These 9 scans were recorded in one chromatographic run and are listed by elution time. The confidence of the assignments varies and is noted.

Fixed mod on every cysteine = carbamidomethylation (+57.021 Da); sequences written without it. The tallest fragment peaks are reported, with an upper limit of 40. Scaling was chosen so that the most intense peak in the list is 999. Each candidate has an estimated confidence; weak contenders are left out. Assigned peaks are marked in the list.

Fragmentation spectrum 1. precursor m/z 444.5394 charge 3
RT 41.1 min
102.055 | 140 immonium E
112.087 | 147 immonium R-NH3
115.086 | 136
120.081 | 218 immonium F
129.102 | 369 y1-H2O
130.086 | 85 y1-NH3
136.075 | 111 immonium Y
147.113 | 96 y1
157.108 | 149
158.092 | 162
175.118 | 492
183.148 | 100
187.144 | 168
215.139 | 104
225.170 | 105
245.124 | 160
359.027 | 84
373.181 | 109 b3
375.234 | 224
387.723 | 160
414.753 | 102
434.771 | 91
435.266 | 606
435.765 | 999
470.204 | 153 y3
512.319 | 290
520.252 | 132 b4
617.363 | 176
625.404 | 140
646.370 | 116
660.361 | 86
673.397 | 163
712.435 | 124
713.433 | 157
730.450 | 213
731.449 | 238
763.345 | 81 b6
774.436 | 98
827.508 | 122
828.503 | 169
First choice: SREFENVCYK
P(correct): 0.90
Other contenders: nothing close
Modifications: only the fixed ones
Molecular formula: C57H86N16O19S
Mass error: -0.9 ppm
Share of listed intensity explained: 22%
Bonds covered: 5 of 9
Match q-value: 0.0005
Residues the ladder does not order: S1-E3, E5-N6, C8-Y9
Apparently also in the isolation window: RIIEISR (2+, m/z 443.78): 175.118: y1, 375.234: y3, 512.319: b4, 617.363: y5, 625.404: b5, 712.435: b6, 730.450: y6

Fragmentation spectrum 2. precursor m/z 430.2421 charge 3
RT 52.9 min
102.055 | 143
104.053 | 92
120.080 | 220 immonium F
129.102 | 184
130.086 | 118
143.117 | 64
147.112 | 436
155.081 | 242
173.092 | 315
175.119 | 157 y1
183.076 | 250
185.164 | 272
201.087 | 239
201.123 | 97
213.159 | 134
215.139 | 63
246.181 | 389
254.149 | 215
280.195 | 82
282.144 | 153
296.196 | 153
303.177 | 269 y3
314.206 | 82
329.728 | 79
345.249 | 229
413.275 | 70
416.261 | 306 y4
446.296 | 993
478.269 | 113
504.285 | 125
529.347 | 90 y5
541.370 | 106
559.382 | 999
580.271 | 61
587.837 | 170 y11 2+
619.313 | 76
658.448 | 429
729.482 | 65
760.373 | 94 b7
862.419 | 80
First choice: NGSRPTFLLGAR
P(correct): 0.90
Other contenders: nothing close
Modifications: none
Molecular formula: C56H93N19O16
Mass error: -0.2 ppm
Share of listed intensity explained: 15%
Bonds covered: 5 of 11
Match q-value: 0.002
Protein: Dihydroorotate dehydrogenase B (NAD(+)), electron transfer subunit (pyrK, A0A415MZR9)
Position in protein: 133-144
Taxon: Bacteroides intestinalis
Residues the ladder does not order: G2-F7, G10-A11
Apparently also in the isolation window: EAVLTVVK (2+, m/z 429.77): 147.112: y1, 201.087: b2, 246.181: y2, 345.249: y3, 446.296: y4, 559.382: y5, 658.448: y6, 729.482: y7

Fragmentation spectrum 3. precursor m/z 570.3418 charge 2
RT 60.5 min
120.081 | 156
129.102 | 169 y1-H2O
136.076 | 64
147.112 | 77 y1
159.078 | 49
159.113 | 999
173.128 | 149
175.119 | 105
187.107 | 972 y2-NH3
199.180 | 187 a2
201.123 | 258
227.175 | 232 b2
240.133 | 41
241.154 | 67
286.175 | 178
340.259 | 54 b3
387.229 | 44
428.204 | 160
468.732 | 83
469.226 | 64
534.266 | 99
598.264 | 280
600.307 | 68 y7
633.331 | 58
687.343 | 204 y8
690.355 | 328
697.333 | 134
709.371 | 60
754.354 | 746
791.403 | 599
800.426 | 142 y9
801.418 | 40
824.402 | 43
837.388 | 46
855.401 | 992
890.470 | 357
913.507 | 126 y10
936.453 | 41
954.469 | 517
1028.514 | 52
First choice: ILIISGPNAGGK
P(correct): 0.90
Other contenders: nothing close
Modifications: none
Molecular formula: C51H90N14O15
Mass error: -1.7 ppm
Share of listed intensity explained: 25%
Bonds covered: 5 of 11
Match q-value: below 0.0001
Residues the ladder does not order: G6-G11
Apparently also in the isolation window: SVVTGVEM[+15.9949]FR (2+, m/z 570.79): 175.119: y1, 286.175: b3, 598.264: y4, 697.333: y5, 754.354: y6, 855.401: y7, 954.469: y8

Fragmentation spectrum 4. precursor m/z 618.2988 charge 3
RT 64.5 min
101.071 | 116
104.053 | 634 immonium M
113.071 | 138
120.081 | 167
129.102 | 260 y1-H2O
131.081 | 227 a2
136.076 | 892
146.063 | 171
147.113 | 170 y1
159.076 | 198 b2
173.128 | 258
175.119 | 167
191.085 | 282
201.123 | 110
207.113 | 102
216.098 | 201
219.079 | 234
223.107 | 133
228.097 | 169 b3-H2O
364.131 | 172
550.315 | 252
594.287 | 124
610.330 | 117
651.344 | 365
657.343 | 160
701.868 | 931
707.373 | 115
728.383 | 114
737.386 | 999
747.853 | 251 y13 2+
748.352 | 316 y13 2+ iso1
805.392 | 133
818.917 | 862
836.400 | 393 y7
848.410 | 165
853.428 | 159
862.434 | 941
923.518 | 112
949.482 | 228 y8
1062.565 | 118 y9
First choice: GTSLGDMELLSEEDKTK
P(correct): 0.90
Other contenders: nothing close
Modifications: none
Molecular formula: C76H129N19O32S
Mass error: -1.4 ppm
Share of listed intensity explained: 25%
Bonds covered: 6 of 16
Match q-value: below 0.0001
Protein: Helix-turn-helix domain-containing protein (DWX27_18510, A0A412P3X9)
Position in protein: 23-39
Taxon: Bacteroides intestinalis
Residues the ladder does not order: G1-T2, S3-L4, G5-E8, S11-T16

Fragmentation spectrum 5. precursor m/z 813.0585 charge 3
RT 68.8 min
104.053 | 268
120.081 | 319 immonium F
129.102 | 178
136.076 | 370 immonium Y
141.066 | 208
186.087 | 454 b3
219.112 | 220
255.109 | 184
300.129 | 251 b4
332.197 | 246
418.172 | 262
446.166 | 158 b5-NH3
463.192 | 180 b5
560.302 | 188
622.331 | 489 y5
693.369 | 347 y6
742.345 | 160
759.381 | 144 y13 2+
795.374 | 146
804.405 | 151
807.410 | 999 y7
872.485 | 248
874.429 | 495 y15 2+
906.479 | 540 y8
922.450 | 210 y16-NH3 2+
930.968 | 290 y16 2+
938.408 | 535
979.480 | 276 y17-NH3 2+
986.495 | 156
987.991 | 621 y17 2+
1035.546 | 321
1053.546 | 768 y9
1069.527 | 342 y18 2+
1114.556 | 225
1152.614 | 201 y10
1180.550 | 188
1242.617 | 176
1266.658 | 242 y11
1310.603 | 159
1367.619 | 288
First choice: GGANYNLTENHNVFVNAGYINR
P(correct): 0.99
Other contenders: nothing close
Modifications: none
Molecular formula: C106H157N33O34
Mass error: -1.4 ppm
Share of listed intensity explained: 63%
Bonds covered: 13 of 21
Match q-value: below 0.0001
Residues the ladder does not order: G1-A3, T8-E9, N10-H11, G18-R22

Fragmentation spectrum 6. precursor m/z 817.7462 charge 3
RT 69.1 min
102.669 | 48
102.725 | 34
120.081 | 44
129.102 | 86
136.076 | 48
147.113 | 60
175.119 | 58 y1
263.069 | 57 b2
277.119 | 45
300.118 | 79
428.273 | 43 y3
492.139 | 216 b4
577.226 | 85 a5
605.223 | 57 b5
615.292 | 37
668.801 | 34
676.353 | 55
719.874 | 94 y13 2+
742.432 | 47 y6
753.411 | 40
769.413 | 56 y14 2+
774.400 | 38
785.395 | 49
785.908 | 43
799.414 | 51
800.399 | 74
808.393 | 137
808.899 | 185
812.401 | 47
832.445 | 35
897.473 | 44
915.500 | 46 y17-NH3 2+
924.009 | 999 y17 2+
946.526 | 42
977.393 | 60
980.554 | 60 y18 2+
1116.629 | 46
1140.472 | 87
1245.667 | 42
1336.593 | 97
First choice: M[+15.9949]DNDIPLVVPEVNAADAKDRPR
P(correct): 0.90
Other contenders: nothing close
Modifications: oxidation on M1
Molecular formula: C103H171N31O36S
Mass error: -2.3 ppm
Share of listed intensity explained: 52%
Bonds covered: 8 of 21
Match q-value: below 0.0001
Protein: Aspartate-semialdehyde dehydrogenase (asd, A0A139KUL1)
Position in protein: 99-120
Taxon: Bacteroides intestinalis
Residues the ladder does not order: M1-D2, N3-D4, P6-V8, P10-D16, A17-D19, R20-P21

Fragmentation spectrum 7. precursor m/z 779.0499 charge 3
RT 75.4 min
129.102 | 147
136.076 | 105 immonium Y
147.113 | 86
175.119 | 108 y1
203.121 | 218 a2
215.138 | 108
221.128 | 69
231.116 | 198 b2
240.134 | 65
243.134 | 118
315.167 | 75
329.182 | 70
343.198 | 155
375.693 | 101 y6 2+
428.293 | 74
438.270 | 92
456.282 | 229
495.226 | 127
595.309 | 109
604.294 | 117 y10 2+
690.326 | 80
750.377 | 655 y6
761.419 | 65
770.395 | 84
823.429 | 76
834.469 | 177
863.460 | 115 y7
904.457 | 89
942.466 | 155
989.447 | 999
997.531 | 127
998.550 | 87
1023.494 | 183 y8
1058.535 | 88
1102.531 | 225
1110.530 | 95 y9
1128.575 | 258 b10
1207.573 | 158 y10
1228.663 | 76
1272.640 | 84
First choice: MVLIQKDDANPSCLPYSIDR
P(correct): 0.90
Other contenders: nothing close
Modifications: only the fixed ones
Molecular formula: C100H163N27O33S2
Mass error: -3.0 ppm
Share of listed intensity explained: 37%
Bonds covered: 7 of 19
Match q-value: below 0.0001
Residues the ladder does not order: M1-V2, L3-N10, P15-D19

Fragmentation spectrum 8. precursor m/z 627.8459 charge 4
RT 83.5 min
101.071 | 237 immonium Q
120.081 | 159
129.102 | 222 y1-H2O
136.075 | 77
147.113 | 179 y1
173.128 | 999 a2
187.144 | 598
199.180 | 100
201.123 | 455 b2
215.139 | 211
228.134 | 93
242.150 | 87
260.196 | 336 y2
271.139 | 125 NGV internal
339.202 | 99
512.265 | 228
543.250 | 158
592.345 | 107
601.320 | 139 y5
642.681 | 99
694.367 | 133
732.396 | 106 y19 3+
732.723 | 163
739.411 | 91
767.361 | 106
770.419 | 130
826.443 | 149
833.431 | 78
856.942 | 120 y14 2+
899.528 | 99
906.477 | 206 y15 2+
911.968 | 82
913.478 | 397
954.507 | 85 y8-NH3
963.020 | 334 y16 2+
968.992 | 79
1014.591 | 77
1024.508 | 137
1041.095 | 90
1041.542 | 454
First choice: SLLNGVLVQDRDLNIEKPEDLK
P(correct): 0.90
Other contenders: nothing close
Modifications: none
Molecular formula: C109H186N30O37
Mass error: -2.0 ppm
Share of listed intensity explained: 45%
Bonds covered: 8 of 21
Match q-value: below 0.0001
Protein: Bifunctional purine biosynthesis protein PurH (purH, A0A415A727)
Position in protein: 359-380
Taxon: Bacteroides intestinalis
Residues the ladder does not order: S1-L2, N4-V6, Q9-K17, P18-D20

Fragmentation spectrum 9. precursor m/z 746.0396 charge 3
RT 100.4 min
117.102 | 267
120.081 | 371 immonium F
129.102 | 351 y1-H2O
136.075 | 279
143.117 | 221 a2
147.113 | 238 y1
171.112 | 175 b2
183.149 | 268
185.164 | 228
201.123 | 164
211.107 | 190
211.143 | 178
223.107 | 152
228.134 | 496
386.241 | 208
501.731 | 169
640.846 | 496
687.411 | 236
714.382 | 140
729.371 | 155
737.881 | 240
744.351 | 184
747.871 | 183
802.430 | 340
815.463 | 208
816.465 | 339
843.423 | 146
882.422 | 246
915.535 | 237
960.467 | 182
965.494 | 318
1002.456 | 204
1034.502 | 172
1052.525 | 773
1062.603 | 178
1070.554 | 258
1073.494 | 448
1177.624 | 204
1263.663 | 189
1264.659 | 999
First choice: GIFGVSSDMRELEAAVAAGNNK
P(correct): 0.60
Other contenders: nothing close

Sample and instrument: enzyme=trypsin. Acquired on Orbitrap Exploris 480 with HCD.